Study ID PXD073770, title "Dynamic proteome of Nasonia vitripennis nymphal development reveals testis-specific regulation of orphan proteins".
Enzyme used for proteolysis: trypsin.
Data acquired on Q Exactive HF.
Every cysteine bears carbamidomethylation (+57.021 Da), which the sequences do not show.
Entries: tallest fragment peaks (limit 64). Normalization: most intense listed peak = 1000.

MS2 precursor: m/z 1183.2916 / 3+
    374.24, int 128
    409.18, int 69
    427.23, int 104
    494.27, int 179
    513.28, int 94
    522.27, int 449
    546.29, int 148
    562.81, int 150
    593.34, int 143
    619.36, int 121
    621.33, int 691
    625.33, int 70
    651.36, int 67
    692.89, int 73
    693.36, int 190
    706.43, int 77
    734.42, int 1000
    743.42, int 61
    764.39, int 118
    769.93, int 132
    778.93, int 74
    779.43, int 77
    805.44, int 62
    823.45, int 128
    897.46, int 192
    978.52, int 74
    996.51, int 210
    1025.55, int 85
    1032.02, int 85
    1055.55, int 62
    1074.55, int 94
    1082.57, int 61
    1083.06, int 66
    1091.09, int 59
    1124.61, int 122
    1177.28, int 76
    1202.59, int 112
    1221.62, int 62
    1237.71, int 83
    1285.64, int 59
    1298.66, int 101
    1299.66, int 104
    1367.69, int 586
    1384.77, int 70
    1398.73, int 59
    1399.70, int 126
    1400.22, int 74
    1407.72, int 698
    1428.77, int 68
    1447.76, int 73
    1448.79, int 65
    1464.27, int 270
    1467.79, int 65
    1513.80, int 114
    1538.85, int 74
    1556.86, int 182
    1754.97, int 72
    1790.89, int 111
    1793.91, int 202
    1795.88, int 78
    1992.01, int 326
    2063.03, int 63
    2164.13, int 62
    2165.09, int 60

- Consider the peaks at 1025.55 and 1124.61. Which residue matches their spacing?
  The observed gap, 99.06, agrees with the residue mass of valine (V), 99.07.

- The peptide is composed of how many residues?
  The peptide has 33 residues.

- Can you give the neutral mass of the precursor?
  Result 3546.853 Da; calc: (m/z − 1.00728) × 3.

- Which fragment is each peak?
  374.24 = y3 +NLK, 546.29 = y5 +GD, 693.36 = y6 +F, 764.39 = y7 +A, 978.52 = y9 +TL, 1367.69 = y12 +PYE, 1793.91 = y16, 897.46 = y16(2+), 1992.01 = y18 +PT, 996.51 = y18(2+), 2063.03 = y19 +A, 1032.02 = y19(2+), 2164.13 = y20 +T, 1407.72 = y26(2+), 1464.27 = y27(2+) +I, 1513.80 = y28(2+) +V, 522.27 = b5, 621.33 = b6 +V, 734.42 = b7 +I, 1025.55 = b10 +PGH, 513.28 = b10(2+), 1124.61 = b11 +V, 562.81 = b11(2+), 1237.71 = b12 +L, 619.36 = b12(2+), 1384.77 = b13 +F, 692.89 = b13(2+), 743.42 = b14(2+) +T, 1556.86 = b15 +A, 778.93 = b15(2+), 1754.97 = b17 +PT, 1091.09 = b21(2+), 1398.73 = y26-H2O(2+), 1538.85 = b15-H2O, 769.93 = b15-H2O(2+), 1082.57 = b21-NH3(2+), 494.27 = a5, 593.34 = a6, 706.43 = a7, 1177.28 = prec-H2O(3+), 409.18 = int. DGHV, 427.23 = int. PSNK, 625.33 = int. PTPSNK, 651.36 = int. PGHVLF, 779.43 = b15(2+)+i

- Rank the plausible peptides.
  1. VIDGHVIPGHVLFTAPTPSNKPYETLAFGDNLK [0.99]